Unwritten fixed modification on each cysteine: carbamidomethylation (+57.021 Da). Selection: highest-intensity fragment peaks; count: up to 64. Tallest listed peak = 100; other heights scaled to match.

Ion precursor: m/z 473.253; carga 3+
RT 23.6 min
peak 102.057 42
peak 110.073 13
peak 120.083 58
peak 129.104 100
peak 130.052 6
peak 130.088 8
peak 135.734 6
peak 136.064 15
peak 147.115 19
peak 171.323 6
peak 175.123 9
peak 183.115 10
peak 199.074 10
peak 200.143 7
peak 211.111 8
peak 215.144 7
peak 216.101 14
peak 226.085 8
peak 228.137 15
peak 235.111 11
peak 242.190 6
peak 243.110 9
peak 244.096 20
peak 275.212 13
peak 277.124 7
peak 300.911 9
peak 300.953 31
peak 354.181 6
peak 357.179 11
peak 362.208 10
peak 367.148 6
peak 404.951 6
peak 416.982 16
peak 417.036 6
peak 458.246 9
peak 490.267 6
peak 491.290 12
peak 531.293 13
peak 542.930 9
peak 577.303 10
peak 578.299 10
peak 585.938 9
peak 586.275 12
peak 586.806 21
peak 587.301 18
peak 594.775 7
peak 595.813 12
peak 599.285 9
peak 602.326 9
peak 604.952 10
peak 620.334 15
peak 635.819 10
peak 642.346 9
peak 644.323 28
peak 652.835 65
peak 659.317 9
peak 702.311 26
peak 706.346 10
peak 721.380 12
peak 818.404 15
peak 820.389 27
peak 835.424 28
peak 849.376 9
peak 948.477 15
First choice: INELKNESQNTK
Probability: 99%
Close rivals: none
Molecular formula: C58H100N18O23; Protein match: Peptidoglycan DD-metalloendopeptidase family protein (RAK27_03145, A0AAW9JQR9); Protein's organism: Carnobacterium maltaromaticum; Neutral mass: 1416.737 Da
Annotated peaks: 102.06 (imm. E); 129.10 (y1-H2O); 130.09 (y1-NH3); 147.12 (y1); 200.14 (a2); 211.11 (b2-NH3); 228.14 (b2); 357.18 (b3); 362.21 (y3); 490.27 (y4); 531.29 (y9++); 577.30 (y5); 586.81 (y10-H2O++); 587.30 (y10-NH3++); 595.81 (y10++); 644.32 (y11-NH3++); 652.84 (y11++); 706.35 (y6); 820.39 (y7); 948.48 (y8)

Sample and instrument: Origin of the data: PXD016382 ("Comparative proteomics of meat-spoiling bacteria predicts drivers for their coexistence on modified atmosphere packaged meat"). Experimental condition: material: bacterial cells; medium: meat simulation medium; time: exponential growth phase. Peptides were produced with trypsin as the protease. The peptide ions were fragmented by HCD; the mass spectrometer was Q Exactive HF-X.